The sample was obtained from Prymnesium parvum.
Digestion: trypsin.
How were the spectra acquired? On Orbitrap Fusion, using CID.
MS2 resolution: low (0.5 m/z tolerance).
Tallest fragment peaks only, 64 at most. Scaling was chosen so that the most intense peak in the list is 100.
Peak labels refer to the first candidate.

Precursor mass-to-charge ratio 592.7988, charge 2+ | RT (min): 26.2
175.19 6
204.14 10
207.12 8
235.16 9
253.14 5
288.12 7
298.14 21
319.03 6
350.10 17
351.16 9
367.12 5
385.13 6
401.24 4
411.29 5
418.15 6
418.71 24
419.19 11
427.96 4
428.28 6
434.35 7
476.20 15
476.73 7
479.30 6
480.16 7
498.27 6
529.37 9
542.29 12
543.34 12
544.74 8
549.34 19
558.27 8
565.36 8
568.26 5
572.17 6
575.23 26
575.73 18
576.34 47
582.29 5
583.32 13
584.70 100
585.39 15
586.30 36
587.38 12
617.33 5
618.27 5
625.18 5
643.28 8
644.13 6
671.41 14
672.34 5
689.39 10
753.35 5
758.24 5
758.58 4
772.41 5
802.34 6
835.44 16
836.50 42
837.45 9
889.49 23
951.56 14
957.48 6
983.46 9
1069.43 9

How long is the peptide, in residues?
Peptide length = 10 residues.

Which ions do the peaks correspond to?
175.19 [y1], 350.10 [b3], 543.34 [y9^2+], 558.27 [b5-H2O], 576.34 [b5], 584.70 [p-NH3^2+], 671.41 [b6-H2O], 672.34 [b6-H2O isotope], 689.39 [b6], 835.44 [y7], 836.50 [b7], 837.45 [b7 isotope]

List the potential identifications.
VSYEPLFSSR (prob. 0.95)

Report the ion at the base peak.
The ion at m/z 584.70 is p-NH3^2+, corresponding to the whole peptide after loss of ammonia.